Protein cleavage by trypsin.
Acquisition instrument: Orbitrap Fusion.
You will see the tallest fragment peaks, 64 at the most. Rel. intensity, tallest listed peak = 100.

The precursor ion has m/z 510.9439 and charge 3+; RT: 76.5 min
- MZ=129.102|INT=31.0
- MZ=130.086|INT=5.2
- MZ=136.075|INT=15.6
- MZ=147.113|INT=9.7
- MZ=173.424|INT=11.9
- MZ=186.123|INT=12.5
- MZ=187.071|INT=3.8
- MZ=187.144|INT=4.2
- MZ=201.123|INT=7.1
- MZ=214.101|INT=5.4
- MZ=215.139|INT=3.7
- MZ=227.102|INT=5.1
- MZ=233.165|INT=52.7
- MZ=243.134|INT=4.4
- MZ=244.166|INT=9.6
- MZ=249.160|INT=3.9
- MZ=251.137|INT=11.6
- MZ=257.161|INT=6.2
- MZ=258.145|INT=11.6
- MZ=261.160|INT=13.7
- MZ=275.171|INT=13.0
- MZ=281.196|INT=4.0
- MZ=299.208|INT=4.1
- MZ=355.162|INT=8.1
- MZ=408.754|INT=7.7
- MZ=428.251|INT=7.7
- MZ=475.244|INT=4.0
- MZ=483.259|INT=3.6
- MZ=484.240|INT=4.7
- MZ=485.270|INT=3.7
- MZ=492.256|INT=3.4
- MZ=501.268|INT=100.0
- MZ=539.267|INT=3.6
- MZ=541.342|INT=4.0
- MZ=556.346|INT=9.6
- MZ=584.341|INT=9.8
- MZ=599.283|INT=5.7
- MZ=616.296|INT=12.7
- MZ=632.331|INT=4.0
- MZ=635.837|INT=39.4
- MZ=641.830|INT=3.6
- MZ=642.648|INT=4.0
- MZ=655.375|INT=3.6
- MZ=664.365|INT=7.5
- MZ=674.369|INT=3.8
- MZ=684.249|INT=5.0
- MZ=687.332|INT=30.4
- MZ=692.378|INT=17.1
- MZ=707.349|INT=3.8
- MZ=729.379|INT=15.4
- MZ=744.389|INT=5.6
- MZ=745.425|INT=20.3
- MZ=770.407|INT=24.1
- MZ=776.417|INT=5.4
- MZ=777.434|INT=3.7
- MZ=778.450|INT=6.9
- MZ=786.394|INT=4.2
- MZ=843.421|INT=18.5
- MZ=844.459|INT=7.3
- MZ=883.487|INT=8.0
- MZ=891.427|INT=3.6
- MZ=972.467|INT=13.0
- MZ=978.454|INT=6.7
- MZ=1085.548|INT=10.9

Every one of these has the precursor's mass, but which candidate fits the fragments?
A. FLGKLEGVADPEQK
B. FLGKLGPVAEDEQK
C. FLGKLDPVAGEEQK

A

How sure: near certain
Peaks accounted for: {"y1-H2O": 129.102, "y1-NH3": 130.086, "y1": 147.113, "int GK": 186.123, "int EG": 187.071, "int LE-CO": 215.139, "int PE": 227.102, "a2": 233.165, "int LE": 243.134, "y4²⁺": 251.137, "y2-H2O": 257.161, "y2-NH3": 258.145, "b2": 261.160, "y2": 275.171, "int LGK": 299.208, "int PEQ": 355.162, "int GKLE": 428.251, "y4-H2O": 483.259, "y4-NH3": 484.240, "y4": 501.268, "y5": 616.296, "y12²⁺": 635.837, "y6": 687.332, "y13²⁺": 692.378, "b7": 745.425, "y7": 786.394, "y8": 843.421, "y9": 972.467, "y10": 1085.548}